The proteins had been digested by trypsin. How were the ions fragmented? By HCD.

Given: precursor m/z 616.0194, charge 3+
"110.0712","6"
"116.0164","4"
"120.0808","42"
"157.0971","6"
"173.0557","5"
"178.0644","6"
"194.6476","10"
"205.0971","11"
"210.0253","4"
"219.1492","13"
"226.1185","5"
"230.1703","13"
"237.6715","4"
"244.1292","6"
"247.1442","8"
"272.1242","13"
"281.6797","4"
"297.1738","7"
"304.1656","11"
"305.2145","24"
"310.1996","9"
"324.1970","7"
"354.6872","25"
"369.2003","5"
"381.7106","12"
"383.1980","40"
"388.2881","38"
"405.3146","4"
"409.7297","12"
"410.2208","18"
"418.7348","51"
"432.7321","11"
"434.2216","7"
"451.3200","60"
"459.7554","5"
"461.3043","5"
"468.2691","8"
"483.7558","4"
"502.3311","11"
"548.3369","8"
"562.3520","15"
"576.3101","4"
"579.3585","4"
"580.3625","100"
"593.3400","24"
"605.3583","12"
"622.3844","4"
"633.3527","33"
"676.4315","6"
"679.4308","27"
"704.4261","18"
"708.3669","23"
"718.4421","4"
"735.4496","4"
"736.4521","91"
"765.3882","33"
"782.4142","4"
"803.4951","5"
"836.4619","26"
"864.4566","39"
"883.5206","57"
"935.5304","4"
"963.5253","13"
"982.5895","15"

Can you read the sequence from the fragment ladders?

With a charge of 3+, the precursor at m/z 616.0194 amounts to 1845.036 Da as a neutral molecule.

The y ladder begins at 19.018 (water plus a proton) and is read from the C-terminus:
y1 451.3200: +432.3022 = K(+304.21)
y2 580.3625: +129.0425 = E
y3 679.4308: +99.0683 = V
y4 736.4521: +57.0213 = G
y5 883.5206: +147.0685 = F
y6 982.5895: +99.0689 = V
MH+ exceeds the last y ion by 863.45, corresponding to an open gap

b ladder as read from the N-terminus, with a proton (1.007) as the base:
b2 593.3400: +592.3327 = a gap that could be C(+57.02) + K(+304.21)
b3 708.3669: +115.0269 = D
b4 765.3882: +57.0213 = G
b5 864.4566: +99.0684 = V
b6 963.5253: +99.0687 = V

Sequence with mass gaps: (592.3327 Da)DGVVFGVEK(+304.21).

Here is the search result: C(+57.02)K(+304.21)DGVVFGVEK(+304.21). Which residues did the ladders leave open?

592.3327 Da is C(+57.02)K(+304.21), whose residues add up to 592.333.
Total: 1845.032 Da calculated, 1845.036 Da from the precursor.

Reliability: 0.99
Assignments:
120.08 Imm-F
157.10 int. GV
173.06 int. DG
205.10 int. FG
219.15 int. VF-CO
247.14 int. VF
272.12 int. DGV
281.68 y2-H2O^2+
297.17 b2^2+
304.17 int. VFG
305.21 cleaved tag
354.69 b3^2+
383.20 b4^2+
432.73 b5^2+
451.32 y1
548.34 int. K(+304.21)D
562.35 y2-H2O
576.31 b2-NH3
580.36 y2
593.34 b2
605.36 int. K(+304.21)DG
679.43 y3
704.43 int. K(+304.21)DGV
708.37 b3
718.44 y4-H2O
736.45 y4
765.39 b4
836.46 a5
864.46 b5
883.52 y5
935.53 a6
963.53 b6
982.59 y6